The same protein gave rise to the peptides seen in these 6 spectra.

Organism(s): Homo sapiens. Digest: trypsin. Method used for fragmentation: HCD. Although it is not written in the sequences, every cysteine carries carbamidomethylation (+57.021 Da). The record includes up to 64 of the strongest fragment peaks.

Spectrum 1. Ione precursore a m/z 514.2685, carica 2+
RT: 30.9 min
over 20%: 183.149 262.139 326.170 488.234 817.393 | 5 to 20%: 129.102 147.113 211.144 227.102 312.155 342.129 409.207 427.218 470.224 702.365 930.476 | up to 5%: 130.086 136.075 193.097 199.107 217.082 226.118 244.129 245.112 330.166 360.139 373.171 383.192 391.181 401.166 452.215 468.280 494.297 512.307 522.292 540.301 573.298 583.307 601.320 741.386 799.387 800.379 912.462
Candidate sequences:
* PLDTIPEDK, probability 0.99
Peaks accounted for:
y1	147.113
y2	262.139
y3	391.181
y4	488.234
y5	601.320
y6	702.365
y7	817.393
y8	930.476
b2	211.144
b3	326.170
b4	427.218
b5	540.301
y1-H2O	129.102
y1-NH3	130.086
y2-H2O	244.129
y2-NH3	245.112
y3-H2O	373.171
y4-H2O	470.224
y5-H2O	583.307
y7-H2O	799.387
y8-H2O	912.462
b5-H2O	522.292
a2	183.149
a5	512.307
PE-CO internal	199.107
DT internal	217.082
PE internal	227.102
LDT-H2O internal	312.155
LDT internal	330.166
PED internal	342.129

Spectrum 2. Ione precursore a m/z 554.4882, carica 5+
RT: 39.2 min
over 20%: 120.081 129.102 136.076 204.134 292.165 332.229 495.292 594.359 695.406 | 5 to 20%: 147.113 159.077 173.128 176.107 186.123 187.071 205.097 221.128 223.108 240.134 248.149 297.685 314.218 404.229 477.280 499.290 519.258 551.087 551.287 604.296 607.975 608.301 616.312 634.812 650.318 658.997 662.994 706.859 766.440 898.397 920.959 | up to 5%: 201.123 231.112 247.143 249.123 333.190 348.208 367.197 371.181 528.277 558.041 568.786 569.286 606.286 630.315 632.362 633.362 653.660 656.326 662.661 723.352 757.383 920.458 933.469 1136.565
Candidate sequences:
* FGKADSYEKLEKLGEGSYATVYKGK, probability 0.99
Peaks accounted for:
y1	147.113
y2	204.134
y3	332.229
y4	495.292
y4²⁺	248.149
y5	594.359
y5²⁺	297.685
y6	695.406
y6²⁺	348.208
y7	766.440
y12²⁺	630.315
b2	205.097
b3	333.190
b4	404.229
b5	519.258
b6	606.286
b8	898.397
b11²⁺	634.812
b17²⁺	920.458
y1-H2O	129.102
y2-H2O	186.123
y3-H2O	314.218
y4-H2O	477.280
y10-H2O²⁺	528.277
parent-NH3⁵⁺	551.087
AD-CO internal	159.077
TV-CO internal	173.128
AD internal	187.071
TV internal	201.123
YK internal	292.165
Imm-F	120.081
Imm-Y	136.076
parent-NH3⁵⁺ isotope	551.287
b17²⁺ isotope	920.959

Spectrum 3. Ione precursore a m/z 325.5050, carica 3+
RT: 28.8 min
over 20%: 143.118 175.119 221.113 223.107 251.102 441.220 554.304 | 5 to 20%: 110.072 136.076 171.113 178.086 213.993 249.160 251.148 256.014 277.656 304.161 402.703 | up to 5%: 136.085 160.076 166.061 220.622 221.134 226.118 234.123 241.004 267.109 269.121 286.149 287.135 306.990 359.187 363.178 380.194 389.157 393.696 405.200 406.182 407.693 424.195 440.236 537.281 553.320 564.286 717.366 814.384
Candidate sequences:
* GLSYIHQ(deam)R, probability 0.99
Peaks accounted for:
y1	175.119
y2	304.161
y3	441.220
y3²⁺	221.113
y4	554.304
y4²⁺	277.656
y5	717.366
y5²⁺	359.187
y6²⁺	402.703
b2	171.113
y2-H2O	286.149
y2-NH3	287.135
y3-NH3	424.195
y4-NH3	537.281
y6-H2O²⁺	393.696
a2	143.118
SY-CO internal	223.107
SY internal	251.102
IH internal	251.148
HQ(deam) internal	267.109
IHQ(deam) internal	380.194
Imm-H	110.072
Imm-Y	136.076

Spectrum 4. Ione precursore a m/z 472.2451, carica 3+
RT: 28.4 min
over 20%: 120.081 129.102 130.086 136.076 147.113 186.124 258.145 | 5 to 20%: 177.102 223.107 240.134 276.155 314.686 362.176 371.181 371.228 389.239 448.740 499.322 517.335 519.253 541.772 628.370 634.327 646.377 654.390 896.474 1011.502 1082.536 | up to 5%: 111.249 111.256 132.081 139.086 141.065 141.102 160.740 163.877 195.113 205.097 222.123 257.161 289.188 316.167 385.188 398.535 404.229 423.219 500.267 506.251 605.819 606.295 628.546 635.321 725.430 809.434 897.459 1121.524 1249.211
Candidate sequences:
* FGKADSYEKLEK, probability 0.99
Peaks accounted for:
y1	147.113
y2	276.155
y3	389.239
y4	517.335
y5	646.377
y6	809.434
y7	896.474
y7²⁺	448.740
y8	1011.502
y8²⁺	506.251
y9	1082.536
y9²⁺	541.772
y10²⁺	605.819
y11²⁺	634.327
y11³⁺	423.219
b2	205.097
b4	404.229
b5	519.253
y1-H2O	129.102
y1-NH3	130.086
y2-H2O	258.145
y3-H2O	371.228
y4-H2O	499.322
y5-H2O	628.370
y5-H2O²⁺	314.686
b3-NH3	316.167
a2	177.102
GK internal	186.124
GKA internal	257.161
Imm-F	120.081
Imm-Y	136.076

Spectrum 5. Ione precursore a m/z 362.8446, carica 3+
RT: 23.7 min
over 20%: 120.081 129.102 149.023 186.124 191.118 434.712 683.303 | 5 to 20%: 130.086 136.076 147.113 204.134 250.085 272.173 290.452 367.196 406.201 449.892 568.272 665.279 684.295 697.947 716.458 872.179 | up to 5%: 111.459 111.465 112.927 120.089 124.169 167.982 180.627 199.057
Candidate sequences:
* AFGKN(deam)NSYGK, probability 0.90
* AFGKNN(deam)SYGK, probability 0.05
Peaks accounted for under the best match:
y1	147.113
y2	204.134
y3	367.196
y5	568.272
y6	683.303
y7²⁺	406.201
y8²⁺	434.712
y1-H2O	129.102
y1-NH3	130.086
y2-H2O	186.124
a2	191.118
Imm-F	120.081
Imm-Y	136.076

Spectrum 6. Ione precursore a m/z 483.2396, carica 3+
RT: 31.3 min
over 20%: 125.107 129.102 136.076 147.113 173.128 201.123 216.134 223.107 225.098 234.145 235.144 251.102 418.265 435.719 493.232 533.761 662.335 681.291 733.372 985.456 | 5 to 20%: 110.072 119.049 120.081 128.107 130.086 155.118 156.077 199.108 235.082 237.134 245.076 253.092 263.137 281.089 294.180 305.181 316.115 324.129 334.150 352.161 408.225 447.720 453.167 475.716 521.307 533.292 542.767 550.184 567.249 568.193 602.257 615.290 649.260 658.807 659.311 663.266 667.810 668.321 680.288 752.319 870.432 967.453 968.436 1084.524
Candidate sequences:
* LSYVN(deam)HAEDLASK, probability 0.99
Peaks accounted for:
y1	147.113
y2	234.145
y3	305.181
y4	418.265
y5	533.292
y6	662.335
y7	733.372
y8	870.432
y8²⁺	435.719
y9	985.456
y9²⁺	493.232
y10	1084.524
y10²⁺	542.767
y12²⁺	667.810
b2	201.123
y1-H2O	129.102
y1-NH3	130.086
y2-H2O	216.134
y9-H2O	967.453
y9-NH3	968.436
y10-H2O²⁺	533.761
y11-H2O²⁺	615.290
y12-H2O²⁺	658.807
a2	173.128
SY-CO internal	223.107
N(deam)H-CO internal	225.098
YV-CO internal	235.144
ED internal	245.076
SY internal	251.102
N(deam)H internal	253.092
YV internal	263.137
AED internal	316.115
N(deam)HA internal	324.129
VN(deam)H internal	352.161
Imm-H	110.072
Imm-Y	136.076
y12-H2O²⁺ isotope	659.311

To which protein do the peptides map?
Cyclin-dependent kinase 14 (CDK14, O94921).

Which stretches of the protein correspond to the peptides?
PLDTIPEDK (61-69), FGKADSYEKLEK (129-140), FGKADSYEKLEKLGEGSYATVYKGK (129-153), GLSYIHQR (243-250), LSYVNHAEDLASK (386-398), AFGKNNSYGK (453-462).

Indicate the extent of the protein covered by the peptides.
The peptides cover 65 of the 469 residues, i.e. 14%.